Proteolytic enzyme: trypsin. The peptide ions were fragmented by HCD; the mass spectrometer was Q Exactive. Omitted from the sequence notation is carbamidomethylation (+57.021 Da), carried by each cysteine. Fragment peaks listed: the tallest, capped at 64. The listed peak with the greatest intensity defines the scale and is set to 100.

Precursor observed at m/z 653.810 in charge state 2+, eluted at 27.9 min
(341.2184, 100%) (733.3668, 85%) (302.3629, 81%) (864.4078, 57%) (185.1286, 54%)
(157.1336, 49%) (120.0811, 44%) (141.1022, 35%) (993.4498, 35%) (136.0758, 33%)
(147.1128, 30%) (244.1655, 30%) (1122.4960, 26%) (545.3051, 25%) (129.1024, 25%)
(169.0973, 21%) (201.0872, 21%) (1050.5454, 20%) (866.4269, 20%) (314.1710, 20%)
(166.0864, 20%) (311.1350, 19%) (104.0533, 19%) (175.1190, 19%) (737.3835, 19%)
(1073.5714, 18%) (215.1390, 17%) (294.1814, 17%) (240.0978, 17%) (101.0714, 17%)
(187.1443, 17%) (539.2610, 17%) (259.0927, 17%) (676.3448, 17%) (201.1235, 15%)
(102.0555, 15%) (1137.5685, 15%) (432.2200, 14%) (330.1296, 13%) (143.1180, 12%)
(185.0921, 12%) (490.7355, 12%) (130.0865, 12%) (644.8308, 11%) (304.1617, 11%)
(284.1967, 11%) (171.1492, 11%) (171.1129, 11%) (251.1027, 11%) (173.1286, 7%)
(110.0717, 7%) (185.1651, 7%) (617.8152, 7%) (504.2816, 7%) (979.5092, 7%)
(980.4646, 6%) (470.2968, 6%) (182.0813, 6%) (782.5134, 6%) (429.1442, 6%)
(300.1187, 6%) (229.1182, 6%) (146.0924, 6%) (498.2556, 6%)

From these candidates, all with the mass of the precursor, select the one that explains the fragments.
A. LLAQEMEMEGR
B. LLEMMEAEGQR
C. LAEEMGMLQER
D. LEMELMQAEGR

Select C (LAEEMGMLQER). Counting the matched b and y ions gives 2 for A, 1 for B, 11 for C and 2 for D.

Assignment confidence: 99%
Peak annotations:
ion	m/z
y1	175.1190
y2	304.1617
y3	432.2200
y4	545.3051
y5	676.3448
y6	733.3668
y7	864.4078
y8	993.4498
y9	1122.4960
b2	185.1286
b3	314.1710
a2	157.1336
int(AEE)	330.1296
Q immonium	101.0714
E immonium	102.0555
M immonium	104.0533